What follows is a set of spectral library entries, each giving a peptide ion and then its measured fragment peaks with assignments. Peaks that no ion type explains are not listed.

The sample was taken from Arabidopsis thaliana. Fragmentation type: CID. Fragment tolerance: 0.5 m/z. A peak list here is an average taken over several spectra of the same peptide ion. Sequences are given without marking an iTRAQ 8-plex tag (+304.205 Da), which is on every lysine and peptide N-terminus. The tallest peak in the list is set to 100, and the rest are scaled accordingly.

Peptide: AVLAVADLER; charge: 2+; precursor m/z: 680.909
376.21:81 <b1>
377.37:6 <b1 isotope>
588.48:34 <b3>
589.51:10 <b3 isotope>
659.50:29 <b4>
702.55:18 <y6>
773.46:40 <y7>
886.54:73 <y8>
887.59:31 <y8 isotope>
985.56:94 <y9>
986.63:37 <y9 isotope>
1040.70:4 <b8-NH3>
1057.64:100 <b8>
1058.59:53 <b8 isotope>
Certainty: 99%

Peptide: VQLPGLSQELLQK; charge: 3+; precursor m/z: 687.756
451.34:64 <y1>
452.27:10 <y1 isotope>
579.35:40 <y2>
580.52:6 <y2 isotope>
619.89:7 <b9-H2O(2+)>
628.96:100 <b9(2+)>
741.98:45 <b11(2+)>
912.56:24 <b6>
913.63:14 <b6 isotope>
1256.64:5 <b9>
Certainty: 99%